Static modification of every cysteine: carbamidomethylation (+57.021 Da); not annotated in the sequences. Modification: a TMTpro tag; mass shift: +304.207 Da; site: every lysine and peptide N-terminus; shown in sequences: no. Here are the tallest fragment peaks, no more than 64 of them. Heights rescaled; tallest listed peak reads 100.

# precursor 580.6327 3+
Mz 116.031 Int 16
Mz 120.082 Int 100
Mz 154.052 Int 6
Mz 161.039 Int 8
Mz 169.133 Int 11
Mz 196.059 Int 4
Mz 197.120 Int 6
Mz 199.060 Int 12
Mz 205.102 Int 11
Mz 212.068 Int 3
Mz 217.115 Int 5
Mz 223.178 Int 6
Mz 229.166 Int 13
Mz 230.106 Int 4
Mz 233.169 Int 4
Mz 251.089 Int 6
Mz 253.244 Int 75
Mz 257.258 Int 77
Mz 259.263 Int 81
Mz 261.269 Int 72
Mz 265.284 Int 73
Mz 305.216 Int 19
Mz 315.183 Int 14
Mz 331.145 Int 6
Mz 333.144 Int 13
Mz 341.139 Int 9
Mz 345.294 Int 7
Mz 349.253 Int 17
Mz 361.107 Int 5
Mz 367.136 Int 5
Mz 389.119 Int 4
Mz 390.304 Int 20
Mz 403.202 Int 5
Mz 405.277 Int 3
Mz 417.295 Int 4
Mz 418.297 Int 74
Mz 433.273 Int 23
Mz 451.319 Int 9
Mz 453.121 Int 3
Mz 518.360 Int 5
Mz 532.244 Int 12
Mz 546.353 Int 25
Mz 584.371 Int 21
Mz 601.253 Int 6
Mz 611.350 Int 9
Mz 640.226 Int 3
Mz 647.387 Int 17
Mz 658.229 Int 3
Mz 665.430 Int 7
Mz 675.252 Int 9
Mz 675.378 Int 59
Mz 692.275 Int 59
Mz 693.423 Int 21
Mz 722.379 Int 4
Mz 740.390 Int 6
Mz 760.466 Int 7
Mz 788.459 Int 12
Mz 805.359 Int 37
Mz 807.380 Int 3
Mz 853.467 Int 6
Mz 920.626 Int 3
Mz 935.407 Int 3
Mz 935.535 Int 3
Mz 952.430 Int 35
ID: LPCIFICENNR (high, 99%)
Chemical formula: C69[13C]7H123N19[15N]2O21S2
Matched intensity: 37%
Bonds covered: 7 of 10
Order taken from the database: P2-C3, N9-R11
Assigned peaks:
immonium F	120.08
b1	418.30
y5	692.28
b3	675.38
y6	805.36
y7	952.43
a1	390.30
a3	647.39
b4	788.46
y4	532.24
y5-NH3	675.25
a4	760.47
y3	403.20
y7-NH3	935.41
b5	935.54

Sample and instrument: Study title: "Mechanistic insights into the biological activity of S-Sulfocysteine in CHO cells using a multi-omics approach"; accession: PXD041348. Sample organism: Cricetulus griseus. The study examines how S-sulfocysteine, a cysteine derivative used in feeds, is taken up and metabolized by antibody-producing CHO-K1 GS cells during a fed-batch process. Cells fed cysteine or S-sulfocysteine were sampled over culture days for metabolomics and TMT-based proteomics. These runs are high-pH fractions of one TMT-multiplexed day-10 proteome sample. The sample: run type: fraction series; strain: CHO-K1 GS; material: cells; extract: tryptic peptides, high pH reversed-phase fraction; fraction: fraction 4. Proteins were cut into peptides with trypsin. The measurements were made on timsTOF Pro.